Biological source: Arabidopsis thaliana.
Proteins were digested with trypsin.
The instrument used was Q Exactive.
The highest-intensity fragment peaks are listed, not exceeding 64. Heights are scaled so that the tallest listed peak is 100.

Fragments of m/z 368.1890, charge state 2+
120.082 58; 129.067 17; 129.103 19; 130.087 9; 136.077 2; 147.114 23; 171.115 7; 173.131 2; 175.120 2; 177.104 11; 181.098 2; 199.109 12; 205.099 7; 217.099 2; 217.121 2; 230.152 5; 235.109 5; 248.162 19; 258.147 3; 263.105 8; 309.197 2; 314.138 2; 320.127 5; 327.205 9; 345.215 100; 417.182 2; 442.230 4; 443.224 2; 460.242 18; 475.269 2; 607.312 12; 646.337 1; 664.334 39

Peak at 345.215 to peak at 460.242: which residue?
A gap of 115.027 fits aspartate (D), residue mass 115.027.

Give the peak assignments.
147.114 is y1, 248.162 is y2, 345.215 is y3, 460.242 is y4, 607.312 is y5, 664.334 is y6, 129.067 is b2, 129.103 is y1-18, 130.087 is y1-17, 230.152 is y2-18, 327.205 is y3-18, 442.230 is y4-18, 171.115 is internal-PT-28, 177.104 is internal-GF-28, 181.098 is internal-PT-18, 199.109 is internal-PT, 205.099 is internal-GF, 235.109 is internal-FD-28, 263.105 is internal-FD, 314.138 is internal-DPT, 320.127 is internal-GFD, 417.182 is internal-GFDP, 120.082 is F immonium

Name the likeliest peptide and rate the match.
AGFDPTK (99%)

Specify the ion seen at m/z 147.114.
At m/z 147.114 the ion is y1, which denotes the last residue (K), charge 1+.

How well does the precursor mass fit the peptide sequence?
m/z calculated: 368.1872. Resulting error: +4.8 ppm.

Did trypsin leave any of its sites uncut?
No site was missed.